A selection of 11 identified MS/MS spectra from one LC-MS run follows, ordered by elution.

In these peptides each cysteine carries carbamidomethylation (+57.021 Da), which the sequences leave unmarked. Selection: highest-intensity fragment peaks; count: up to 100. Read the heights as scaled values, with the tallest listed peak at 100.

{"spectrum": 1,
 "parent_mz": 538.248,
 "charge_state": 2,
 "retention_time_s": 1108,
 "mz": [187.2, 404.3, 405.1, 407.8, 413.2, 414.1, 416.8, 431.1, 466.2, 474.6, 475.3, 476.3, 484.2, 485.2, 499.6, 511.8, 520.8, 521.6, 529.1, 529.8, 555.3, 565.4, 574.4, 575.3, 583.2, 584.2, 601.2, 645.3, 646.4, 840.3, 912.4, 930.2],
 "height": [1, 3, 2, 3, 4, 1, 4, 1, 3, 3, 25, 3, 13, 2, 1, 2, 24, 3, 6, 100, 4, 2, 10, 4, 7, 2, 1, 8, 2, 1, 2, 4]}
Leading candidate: EDGEAVADAAK
How sure: probable, 90%
What each peak is: 404.3 = y4+; 413.2 = b4-H2O+; 414.1 = b4-H2O+ iso1; 475.3 = y5+; 476.3 = y5+ iso1; 484.2 = b5-H2O+; 485.2 = b5-H2O+ iso1; 574.4 = y6+; 575.3 = y6+ iso1; 583.2 = b6-H2O+; 584.2 = b6-H2O+ iso1; 601.2 = b6+; 645.3 = y7+; 646.4 = y7+ iso1; 912.4 = b10-NH3+

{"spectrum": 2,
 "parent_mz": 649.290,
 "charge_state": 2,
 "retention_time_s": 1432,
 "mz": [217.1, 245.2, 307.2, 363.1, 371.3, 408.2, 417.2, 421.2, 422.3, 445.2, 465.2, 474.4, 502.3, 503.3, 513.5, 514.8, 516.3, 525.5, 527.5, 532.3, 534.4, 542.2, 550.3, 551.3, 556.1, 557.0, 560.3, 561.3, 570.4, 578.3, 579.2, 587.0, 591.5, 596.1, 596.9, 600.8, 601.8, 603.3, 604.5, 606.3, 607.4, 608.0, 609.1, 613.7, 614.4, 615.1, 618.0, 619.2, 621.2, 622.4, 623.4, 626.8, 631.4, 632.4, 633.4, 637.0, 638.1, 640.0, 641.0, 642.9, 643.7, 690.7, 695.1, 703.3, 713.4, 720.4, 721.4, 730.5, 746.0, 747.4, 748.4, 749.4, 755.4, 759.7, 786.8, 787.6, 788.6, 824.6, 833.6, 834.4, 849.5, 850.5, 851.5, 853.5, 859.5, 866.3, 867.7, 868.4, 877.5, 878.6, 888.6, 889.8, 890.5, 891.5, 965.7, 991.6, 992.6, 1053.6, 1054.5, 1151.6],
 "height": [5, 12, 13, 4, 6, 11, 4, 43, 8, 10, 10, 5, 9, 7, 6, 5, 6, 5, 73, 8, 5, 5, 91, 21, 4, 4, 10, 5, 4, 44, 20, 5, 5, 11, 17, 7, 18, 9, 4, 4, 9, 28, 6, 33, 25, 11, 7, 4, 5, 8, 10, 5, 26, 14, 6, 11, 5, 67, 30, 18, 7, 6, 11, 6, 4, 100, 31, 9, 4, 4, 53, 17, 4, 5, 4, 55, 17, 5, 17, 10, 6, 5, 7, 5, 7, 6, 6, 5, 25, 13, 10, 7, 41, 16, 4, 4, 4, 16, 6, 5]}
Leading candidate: DEYGLAVENCK
How sure: secure, 99%
What each peak is: 217.1 = a2+; 245.2 = b2+; 307.2 = y2+; 408.2 = b3+; 417.2 = y7++; 421.2 = y3+; 422.3 = y3+ iso1; 465.2 = b4+; 527.5 = y9++; 532.3 = y4-H2O+; 550.3 = y4+; 551.3 = y4+ iso1; 560.3 = b5-H2O+; 561.3 = b5-H2O+ iso1; 578.3 = b5+; 579.2 = b5+ iso1; 631.4 = b6-H2O+ or y5-H2O+; 640.0 = parent-H2O++; 703.3 = y6-NH3+; 720.4 = y6+; 721.4 = y6+ iso1; 730.5 = b7-H2O+; 748.4 = b7+; 749.4 = b7+ iso1; 849.5 = a8+; 859.5 = b8-H2O+; 877.5 = b8+; 878.6 = b8+ iso1; 890.5 = y8+; 891.5 = y8+ iso1; 991.6 = b9+; 1053.6 = y9+; 1054.5 = y9+ iso1; 1151.6 = b10+

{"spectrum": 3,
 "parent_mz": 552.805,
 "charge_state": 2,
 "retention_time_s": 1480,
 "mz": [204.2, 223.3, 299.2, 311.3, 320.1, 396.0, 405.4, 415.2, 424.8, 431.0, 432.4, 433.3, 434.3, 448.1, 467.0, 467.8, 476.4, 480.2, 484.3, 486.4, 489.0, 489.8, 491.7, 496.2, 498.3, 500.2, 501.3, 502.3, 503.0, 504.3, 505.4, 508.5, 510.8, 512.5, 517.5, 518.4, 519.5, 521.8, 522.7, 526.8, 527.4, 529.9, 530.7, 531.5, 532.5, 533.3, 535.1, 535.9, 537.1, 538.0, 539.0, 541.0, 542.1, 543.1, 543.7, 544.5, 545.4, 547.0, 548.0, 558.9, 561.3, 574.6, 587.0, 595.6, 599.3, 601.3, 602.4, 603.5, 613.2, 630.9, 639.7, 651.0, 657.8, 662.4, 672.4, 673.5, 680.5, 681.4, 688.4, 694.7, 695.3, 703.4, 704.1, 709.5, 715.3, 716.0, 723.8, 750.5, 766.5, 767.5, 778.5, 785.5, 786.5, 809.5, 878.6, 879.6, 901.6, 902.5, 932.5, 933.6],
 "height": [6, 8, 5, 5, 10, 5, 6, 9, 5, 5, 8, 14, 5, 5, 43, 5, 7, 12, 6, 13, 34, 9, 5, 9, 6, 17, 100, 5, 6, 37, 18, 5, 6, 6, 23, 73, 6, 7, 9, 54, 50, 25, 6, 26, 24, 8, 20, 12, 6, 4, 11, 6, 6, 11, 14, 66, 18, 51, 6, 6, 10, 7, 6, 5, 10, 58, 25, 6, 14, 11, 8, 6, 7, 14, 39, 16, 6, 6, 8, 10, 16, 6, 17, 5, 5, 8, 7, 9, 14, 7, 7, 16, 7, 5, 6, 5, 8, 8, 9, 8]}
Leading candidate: TAFLAGPSGVGK
How sure: secure, 99%
What each peak is: 204.2 = y2+; 320.1 = b3+; 415.2 = b4-H2O+; 433.3 = b4+; 434.3 = b4+ iso1; 467.0 = y10++; 486.4 = b5-H2O+; 504.3 = b5+; 543.7 = parent-H2O++; 561.3 = b6+; 601.3 = y7+; 602.4 = y7+ iso1; 672.4 = y8+; 673.5 = y8+ iso1; 785.5 = y9+; 786.5 = y9+ iso1; 901.6 = b10+; 932.5 = y10+

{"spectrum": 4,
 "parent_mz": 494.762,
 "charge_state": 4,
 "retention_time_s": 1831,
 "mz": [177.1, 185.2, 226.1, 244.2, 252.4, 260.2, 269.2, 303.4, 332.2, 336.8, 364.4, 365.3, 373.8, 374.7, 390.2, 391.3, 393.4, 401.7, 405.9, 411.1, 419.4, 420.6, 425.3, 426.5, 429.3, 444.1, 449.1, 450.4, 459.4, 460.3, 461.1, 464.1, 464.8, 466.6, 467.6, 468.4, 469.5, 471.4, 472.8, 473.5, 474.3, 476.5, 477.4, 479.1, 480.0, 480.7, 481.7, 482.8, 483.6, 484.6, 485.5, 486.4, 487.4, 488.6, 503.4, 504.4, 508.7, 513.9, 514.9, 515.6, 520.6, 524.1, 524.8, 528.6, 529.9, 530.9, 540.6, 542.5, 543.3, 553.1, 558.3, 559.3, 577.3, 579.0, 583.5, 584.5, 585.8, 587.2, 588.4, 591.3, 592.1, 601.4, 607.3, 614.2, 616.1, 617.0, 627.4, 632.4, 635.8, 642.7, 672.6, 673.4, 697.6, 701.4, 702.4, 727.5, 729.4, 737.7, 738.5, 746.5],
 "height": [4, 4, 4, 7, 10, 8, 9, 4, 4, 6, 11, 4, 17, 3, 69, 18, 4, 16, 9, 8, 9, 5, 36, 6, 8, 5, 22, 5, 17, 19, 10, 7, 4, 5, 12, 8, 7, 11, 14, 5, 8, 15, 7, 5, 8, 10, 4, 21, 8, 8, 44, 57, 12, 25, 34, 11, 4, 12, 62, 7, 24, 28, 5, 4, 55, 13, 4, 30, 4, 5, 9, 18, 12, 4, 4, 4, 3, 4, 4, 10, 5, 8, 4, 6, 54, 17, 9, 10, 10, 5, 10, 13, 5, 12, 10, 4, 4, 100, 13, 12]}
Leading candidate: HFHHLLLQGFNEISQR
How sure: secure, 99%
What each peak is: 390.2 = y3+; 391.3 = y3+ iso1; 503.4 = y4+; 504.4 = y4+ iso1; 513.9 = b8++; 529.9 = b13+++; 542.5 = b9++; 559.3 = b4+; 616.1 = b10++; 632.4 = y5+; 737.7 = b12++; 746.5 = y6+

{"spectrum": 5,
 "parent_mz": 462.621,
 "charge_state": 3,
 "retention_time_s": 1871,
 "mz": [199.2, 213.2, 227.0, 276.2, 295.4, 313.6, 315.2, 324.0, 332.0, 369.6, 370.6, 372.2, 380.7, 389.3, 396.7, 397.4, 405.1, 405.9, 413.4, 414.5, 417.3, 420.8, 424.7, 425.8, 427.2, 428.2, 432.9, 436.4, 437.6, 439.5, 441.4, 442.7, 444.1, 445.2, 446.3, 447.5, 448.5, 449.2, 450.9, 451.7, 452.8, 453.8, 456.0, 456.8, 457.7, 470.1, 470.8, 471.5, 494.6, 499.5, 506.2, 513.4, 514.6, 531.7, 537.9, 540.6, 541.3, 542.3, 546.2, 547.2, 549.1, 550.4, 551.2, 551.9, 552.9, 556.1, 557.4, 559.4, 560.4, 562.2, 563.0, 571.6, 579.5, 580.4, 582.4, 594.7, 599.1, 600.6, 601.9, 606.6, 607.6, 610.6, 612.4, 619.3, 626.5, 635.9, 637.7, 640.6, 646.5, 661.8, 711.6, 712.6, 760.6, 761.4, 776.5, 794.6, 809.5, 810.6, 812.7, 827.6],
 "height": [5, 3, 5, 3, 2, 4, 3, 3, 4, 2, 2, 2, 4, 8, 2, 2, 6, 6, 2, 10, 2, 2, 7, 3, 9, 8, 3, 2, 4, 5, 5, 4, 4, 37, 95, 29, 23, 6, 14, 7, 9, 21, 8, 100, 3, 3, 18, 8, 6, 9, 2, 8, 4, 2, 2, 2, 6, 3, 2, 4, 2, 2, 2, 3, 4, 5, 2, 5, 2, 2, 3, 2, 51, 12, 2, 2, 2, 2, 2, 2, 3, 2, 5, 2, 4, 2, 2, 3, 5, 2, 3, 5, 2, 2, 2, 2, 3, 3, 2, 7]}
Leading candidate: KALSILNSLGLTR
How sure: secure, 99%
What each peak is: 276.2 = y2+; 389.3 = y3+; 414.5 = b8++; 446.3 = y4+; 447.5 = y4+ iso1; 456.8 = parent-H2O+++; 470.8 = b9++; 499.5 = b10++; 513.4 = b5+; 559.4 = y5+; 560.4 = y5+ iso1; 626.5 = b6+; 646.5 = y6+; 760.6 = y7+; 827.6 = b8+

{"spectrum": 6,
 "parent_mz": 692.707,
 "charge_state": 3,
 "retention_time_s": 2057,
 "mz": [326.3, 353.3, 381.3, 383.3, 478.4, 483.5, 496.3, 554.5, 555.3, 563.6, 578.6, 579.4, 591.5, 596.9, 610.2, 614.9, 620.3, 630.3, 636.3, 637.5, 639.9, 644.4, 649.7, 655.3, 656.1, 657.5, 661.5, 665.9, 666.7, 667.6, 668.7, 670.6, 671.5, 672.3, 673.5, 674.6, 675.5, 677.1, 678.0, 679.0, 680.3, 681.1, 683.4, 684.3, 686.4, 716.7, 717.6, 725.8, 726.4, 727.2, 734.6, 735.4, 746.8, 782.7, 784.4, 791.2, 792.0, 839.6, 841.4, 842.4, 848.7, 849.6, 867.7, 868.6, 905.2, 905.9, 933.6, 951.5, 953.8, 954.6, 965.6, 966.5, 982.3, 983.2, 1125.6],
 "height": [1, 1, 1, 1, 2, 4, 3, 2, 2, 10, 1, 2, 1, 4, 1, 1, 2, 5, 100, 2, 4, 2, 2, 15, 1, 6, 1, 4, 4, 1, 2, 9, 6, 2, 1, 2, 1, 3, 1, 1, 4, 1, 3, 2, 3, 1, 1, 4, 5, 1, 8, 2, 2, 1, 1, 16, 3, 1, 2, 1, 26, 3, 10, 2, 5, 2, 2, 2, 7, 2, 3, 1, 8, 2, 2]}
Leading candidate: LGPLDIQTICPSHGLIWR
How sure: secure, 99%
What each peak is: 478.4 = b5-H2O+; 496.3 = b5+; 563.6 = y9++; 636.3 = y16+++; 655.3 = y17+++; 670.6 = y11++; 734.6 = y12++; 791.2 = y13++; 848.7 = y14++; 905.2 = y15++; 965.6 = y8+; 966.5 = y8+ iso1; 982.3 = y17++

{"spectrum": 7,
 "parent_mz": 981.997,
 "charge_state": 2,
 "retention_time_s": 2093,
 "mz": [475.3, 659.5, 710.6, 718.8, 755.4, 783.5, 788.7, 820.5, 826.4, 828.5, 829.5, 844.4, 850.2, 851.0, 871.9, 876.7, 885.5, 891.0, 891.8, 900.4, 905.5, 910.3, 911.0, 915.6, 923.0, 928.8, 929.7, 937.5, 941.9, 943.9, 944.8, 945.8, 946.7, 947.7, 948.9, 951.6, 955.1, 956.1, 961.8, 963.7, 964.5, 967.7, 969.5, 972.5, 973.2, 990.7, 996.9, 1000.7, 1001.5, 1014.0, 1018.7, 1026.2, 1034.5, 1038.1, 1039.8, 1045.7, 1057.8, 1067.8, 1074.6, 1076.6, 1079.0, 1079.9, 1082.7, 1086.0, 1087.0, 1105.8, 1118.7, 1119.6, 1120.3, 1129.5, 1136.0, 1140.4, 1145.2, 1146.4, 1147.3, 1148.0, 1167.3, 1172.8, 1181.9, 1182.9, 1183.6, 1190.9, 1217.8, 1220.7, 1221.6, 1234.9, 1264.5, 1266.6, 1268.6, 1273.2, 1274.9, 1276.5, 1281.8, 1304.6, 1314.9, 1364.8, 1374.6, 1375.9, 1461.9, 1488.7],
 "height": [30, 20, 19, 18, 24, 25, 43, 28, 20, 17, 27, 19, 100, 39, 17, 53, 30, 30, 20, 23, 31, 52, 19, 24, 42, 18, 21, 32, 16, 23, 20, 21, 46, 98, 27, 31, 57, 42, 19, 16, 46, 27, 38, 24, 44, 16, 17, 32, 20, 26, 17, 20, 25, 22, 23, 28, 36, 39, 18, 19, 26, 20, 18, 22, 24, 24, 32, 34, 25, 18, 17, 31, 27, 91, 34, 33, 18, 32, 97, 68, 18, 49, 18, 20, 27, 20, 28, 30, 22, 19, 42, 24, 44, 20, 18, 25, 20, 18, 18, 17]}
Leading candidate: ESVDASALAETTEALNTLK
How sure: probable, 90%
What each peak is: 475.3 = y4+; 659.5 = y6+; 755.4 = b8-H2O+; 788.7 = y7+; 826.4 = b9-H2O+; 844.4 = b9+; 973.2 = parent-H2O++; 990.7 = y9+; 1074.6 = b11+; 1119.6 = y10+; 1190.9 = y11+; 1304.6 = b13+; 1461.9 = y14+; 1488.7 = b15+

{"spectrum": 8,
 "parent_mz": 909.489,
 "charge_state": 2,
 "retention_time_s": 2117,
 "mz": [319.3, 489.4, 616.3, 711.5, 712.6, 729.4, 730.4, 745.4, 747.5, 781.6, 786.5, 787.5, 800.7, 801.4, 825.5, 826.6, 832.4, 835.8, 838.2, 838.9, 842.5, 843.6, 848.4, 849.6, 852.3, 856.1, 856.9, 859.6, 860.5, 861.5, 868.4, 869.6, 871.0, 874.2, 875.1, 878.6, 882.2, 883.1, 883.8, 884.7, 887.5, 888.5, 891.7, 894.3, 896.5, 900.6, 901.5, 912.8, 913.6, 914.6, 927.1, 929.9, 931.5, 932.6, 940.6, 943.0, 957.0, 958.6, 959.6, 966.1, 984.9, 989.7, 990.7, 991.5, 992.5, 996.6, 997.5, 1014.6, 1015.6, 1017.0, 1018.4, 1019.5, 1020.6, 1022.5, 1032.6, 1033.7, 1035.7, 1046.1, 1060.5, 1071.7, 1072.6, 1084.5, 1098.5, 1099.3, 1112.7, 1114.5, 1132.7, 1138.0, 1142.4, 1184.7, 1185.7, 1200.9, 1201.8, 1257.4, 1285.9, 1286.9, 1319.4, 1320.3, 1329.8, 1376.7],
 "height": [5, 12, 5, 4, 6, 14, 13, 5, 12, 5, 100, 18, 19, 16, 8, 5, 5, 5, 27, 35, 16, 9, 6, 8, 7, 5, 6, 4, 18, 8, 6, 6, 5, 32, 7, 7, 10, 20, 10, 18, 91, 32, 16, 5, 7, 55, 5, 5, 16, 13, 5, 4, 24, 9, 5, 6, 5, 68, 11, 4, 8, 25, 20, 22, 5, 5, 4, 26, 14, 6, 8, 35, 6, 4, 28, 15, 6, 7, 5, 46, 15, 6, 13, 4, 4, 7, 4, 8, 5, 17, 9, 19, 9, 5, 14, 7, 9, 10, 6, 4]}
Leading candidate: TGLNFTLLATPAEGLSGR
How sure: secure, 99%
What each peak is: 319.3 = y3+; 489.4 = y5+; 616.3 = b6-H2O+; 729.4 = b7-H2O+; 747.5 = b7+; 786.5 = y8+; 787.5 = y8+ iso1; 832.4 = a8+; 842.5 = b8-H2O+; 860.5 = b8+; 861.5 = b8+ iso1; 887.5 = y9+; 888.5 = y9+ iso1; 900.6 = parent-H2O++; 913.6 = b9-H2O+; 931.5 = b9+; 932.6 = b9+ iso1; 940.6 = y10-H2O+; 958.6 = y10+; 959.6 = y10+ iso1; 1014.6 = b10-H2O+; 1032.6 = b10+; 1033.7 = b10+ iso1; 1071.7 = y11+; 1072.6 = y11+ iso1; 1112.7 = b11-NH3+; 1184.7 = y12+; 1185.7 = y12+ iso1; 1285.9 = y13+; 1286.9 = y13+ iso1; 1329.8 = b13+

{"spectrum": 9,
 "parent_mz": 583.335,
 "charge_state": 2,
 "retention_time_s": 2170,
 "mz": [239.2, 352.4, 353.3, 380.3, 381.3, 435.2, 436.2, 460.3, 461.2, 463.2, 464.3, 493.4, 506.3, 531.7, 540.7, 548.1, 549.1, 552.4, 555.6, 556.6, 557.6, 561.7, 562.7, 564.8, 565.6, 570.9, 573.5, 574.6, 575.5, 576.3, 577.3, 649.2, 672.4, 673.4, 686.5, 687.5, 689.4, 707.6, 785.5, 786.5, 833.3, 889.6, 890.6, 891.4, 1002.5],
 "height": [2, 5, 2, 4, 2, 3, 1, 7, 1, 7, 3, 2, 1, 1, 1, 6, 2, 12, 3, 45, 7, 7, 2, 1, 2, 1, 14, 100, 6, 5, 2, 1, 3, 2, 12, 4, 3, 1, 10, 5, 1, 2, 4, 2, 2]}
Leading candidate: QFGFLLEALK
How sure: secure, 99%
What each peak is: 460.3 = y4+; 461.2 = y4+ iso1; 463.2 = b4-NH3+; 555.6 = y5-H2O+; 573.5 = y5+; 574.6 = parent-H2O++; 686.5 = y6+; 687.5 = y6+ iso1; 689.4 = b6-NH3+; 889.6 = b8-NH3+; 890.6 = y8+; 891.4 = y8+ iso1

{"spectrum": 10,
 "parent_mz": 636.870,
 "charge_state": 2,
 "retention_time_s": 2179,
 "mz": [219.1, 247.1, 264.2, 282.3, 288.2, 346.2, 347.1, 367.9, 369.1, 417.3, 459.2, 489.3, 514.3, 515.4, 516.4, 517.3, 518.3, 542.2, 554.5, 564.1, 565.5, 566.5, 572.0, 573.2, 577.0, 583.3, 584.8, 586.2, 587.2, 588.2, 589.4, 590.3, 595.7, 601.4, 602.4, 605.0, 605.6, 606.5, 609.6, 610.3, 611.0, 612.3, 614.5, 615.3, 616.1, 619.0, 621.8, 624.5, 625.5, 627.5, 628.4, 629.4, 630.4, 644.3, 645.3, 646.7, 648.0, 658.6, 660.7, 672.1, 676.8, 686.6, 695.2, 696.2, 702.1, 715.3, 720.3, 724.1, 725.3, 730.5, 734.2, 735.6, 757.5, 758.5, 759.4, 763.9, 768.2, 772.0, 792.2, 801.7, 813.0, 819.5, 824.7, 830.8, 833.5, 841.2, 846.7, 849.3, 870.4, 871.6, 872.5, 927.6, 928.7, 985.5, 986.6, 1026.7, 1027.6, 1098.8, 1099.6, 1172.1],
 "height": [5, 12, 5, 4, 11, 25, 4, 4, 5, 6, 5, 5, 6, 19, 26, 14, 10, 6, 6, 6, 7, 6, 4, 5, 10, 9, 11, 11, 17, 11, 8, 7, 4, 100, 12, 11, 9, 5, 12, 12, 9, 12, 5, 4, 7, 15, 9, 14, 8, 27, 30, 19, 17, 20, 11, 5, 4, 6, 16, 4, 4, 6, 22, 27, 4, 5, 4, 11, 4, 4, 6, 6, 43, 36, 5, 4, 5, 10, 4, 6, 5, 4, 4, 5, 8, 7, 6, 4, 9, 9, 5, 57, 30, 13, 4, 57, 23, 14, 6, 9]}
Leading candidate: M(ox)VVGLLENLLR
How sure: secure, 99%
What each peak is: 219.1 = a2+; 247.1 = b2+; 288.2 = y2+; 346.2 = b3+; 515.4 = y4+; 516.4 = b5+; 644.3 = y5+; 645.3 = y5+ iso1; 730.5 = a7+; 757.5 = y6+; 872.5 = b8+; 927.6 = y8+; 928.7 = y8+ iso1; 985.5 = b9+; 986.6 = b9+ iso1; 1026.7 = y9+; 1027.6 = y9+ iso1; 1098.8 = b10+; 1099.6 = b10+ iso1

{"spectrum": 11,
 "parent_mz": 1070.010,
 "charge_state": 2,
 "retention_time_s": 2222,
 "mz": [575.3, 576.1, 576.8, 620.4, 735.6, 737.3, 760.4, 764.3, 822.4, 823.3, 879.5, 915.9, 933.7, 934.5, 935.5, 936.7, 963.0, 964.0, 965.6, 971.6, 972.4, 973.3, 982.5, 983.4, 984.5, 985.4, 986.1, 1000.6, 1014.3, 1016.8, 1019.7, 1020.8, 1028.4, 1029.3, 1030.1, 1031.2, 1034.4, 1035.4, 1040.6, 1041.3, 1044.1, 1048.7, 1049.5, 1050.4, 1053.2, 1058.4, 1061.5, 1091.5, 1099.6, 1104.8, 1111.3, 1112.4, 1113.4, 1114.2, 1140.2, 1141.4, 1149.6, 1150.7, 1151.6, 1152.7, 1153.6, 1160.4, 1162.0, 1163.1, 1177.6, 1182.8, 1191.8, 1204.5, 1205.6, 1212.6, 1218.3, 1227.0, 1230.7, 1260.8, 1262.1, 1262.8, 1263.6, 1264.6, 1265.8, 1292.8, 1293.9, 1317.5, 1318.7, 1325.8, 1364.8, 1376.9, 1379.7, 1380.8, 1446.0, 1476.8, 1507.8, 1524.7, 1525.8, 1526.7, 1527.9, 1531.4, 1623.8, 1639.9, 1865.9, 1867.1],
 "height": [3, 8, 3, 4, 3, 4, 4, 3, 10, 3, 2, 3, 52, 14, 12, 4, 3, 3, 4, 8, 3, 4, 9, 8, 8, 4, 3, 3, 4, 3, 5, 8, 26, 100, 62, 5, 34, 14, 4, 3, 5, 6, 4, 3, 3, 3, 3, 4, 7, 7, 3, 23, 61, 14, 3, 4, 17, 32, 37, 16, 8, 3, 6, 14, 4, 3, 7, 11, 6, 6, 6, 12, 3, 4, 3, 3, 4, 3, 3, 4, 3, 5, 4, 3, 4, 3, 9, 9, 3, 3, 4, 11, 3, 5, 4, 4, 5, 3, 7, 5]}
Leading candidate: LCPELFSDEILSDSLSADK
How sure: secure, 99%
What each peak is: 620.4 = y6+; 760.4 = b6+; 822.4 = y8+; 823.3 = y8+ iso1; 933.7 = y17++; 1091.5 = b9+; 1177.6 = y11+; 1204.5 = b10+; 1205.6 = b10+ iso1; 1317.5 = b11+; 1379.7 = y13+; 1380.8 = y13+ iso1; 1526.7 = y14+; 1527.9 = y14+ iso1; 1639.9 = y15+; 1865.9 = y17+; 1867.1 = y17+ iso1

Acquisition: Source species: Eubacterium limosum. Conditions of this sample: strain: ATCC 8486; material: cells; medium: defined medium with 50 mM proline betaine; treatment: growth substrate proline betaine. Proteins were subjected to digestion with trypsin. Instrument = Orbitrap Fusion. Fragment m/z values are accurate only to about 0.5.